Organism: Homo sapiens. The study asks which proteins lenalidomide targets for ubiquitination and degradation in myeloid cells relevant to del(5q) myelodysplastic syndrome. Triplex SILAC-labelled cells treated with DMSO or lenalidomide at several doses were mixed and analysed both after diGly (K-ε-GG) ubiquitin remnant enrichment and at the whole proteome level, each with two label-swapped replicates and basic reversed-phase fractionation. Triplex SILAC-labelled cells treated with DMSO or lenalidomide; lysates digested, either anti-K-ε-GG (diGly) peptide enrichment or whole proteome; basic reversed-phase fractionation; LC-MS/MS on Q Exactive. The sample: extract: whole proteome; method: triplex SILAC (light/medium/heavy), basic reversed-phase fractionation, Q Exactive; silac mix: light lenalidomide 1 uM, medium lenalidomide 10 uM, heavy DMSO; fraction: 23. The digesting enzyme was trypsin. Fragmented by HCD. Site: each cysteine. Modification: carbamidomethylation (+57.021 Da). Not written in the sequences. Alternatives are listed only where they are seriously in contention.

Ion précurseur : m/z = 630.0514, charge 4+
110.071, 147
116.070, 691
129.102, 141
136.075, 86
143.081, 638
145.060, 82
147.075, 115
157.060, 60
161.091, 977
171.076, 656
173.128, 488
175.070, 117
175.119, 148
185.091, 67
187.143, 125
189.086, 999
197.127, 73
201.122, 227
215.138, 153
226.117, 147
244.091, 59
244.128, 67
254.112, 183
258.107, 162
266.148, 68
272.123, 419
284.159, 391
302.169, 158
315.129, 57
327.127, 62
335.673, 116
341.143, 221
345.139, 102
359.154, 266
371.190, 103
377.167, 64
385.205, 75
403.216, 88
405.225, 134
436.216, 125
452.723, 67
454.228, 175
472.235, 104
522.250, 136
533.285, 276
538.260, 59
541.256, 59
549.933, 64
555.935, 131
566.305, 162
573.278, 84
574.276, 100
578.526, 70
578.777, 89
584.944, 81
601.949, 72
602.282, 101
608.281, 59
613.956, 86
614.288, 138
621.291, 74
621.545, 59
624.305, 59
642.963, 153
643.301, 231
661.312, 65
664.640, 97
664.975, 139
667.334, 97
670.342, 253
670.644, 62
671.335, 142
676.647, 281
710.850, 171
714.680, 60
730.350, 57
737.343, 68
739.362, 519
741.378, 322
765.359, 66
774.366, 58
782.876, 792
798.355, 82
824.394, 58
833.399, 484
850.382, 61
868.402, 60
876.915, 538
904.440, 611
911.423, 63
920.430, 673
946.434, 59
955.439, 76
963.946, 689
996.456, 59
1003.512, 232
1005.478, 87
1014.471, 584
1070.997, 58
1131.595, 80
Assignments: 189.09 is b2 | 161.09 is a2 | 782.88 is y14++ | 963.95 is y18++ | 920.43 is y17++ | 171.08 is b2-H2O | 904.44 is y7 | 1014.47 is y19++ | 876.92 is y16++ | 739.36 is y13++ | 173.13 is internal SL-CO | 833.40 is y15++ | 272.12 is b3-H2O | 284.16 is internal TSL-H2O | 741.38 is y6 | 676.65 is y19+++ | 533.29 is y4 | 359.15 is b4-H2O | 670.34 is y5 | 1003.51 is y8 | 643.30 is y18+++ 13C | 201.12 is internal SL | 710.85 is y12++ | 566.31 is y9++ | 302.17 is internal TSL | 642.96 is y18+++ | 215.14 is internal LT | 175.12 is y1 | 110.07 is imm. H | 614.29 is y17+++ 13C | 522.25 is y14+++ | 405.23 is y3 | 555.94 is y15+++ | 187.14 is internal LT-CO | 175.07 is internal SS | 335.67 is y5++ | 147.08 is internal SS-CO | 472.24 is b5-H2O | 371.19 is y6++ | 667.33 is y11++ | 403.22 is internal TTSL | 136.08 is imm. Y | 613.96 is y17+++ | 145.06 is internal SG | 584.94 is y16+++ | 1131.60 is y9 | 955.44 is y18-NH3++ | 197.13 is internal LT-H2O | 244.13 is internal DK | 452.72 is y7++ | 765.36 is b8 | 377.17 is b4 | 911.42 is y17-H2O++ | 157.06 is internal SS-H2O | 868.40 is y16-NH3++ | 824.39 is y15-H2O++ | 774.37 is y14-NH3++ | 730.35 is y13-H2O++
Possible peptides:
1. STTSLTSSSTSGSSDKVYAHQMVR: 99%
PTMs: none | Theoretical neutral mass: 2516.1813 Da | Bond coverage: 19 of 23 | Protein: DNA mismatch repair protein Mlh1 (MLH1, P40692) | Residues: 362-385 | Species: Homo sapiens | Neutral mass: 2516.176 Da | Residues whose order the peaks leave open: S1-T2, T3-S4, S14-D15, M22-V23